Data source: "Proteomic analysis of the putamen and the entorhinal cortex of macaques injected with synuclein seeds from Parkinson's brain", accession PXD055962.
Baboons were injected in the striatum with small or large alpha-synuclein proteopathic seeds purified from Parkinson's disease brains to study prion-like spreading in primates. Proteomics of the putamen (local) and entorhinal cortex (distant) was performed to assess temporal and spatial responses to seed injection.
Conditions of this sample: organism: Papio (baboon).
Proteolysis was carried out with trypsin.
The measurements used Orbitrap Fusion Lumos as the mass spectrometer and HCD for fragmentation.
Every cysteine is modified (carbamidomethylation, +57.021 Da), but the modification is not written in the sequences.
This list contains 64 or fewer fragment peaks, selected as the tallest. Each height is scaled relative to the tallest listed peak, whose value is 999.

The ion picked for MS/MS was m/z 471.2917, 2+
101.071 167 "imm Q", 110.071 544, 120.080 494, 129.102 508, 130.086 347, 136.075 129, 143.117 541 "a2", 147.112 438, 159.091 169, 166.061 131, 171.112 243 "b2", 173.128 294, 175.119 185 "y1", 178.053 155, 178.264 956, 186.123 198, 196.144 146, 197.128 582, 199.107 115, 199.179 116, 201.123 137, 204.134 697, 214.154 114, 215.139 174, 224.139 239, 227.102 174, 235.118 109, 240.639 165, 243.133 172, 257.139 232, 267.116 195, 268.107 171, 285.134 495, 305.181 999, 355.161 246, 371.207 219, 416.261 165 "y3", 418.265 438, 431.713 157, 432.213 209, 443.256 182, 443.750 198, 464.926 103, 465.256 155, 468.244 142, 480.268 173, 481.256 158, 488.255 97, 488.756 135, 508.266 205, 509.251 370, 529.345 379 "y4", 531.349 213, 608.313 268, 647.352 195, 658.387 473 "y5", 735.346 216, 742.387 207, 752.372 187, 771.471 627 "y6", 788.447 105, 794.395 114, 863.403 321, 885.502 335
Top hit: AVLELLQR [0.85]
Modified residues: none; Elemental formula: C42H76N12O12; Precursor mass error: -1.8 ppm; Share of listed intensity explained: 16%; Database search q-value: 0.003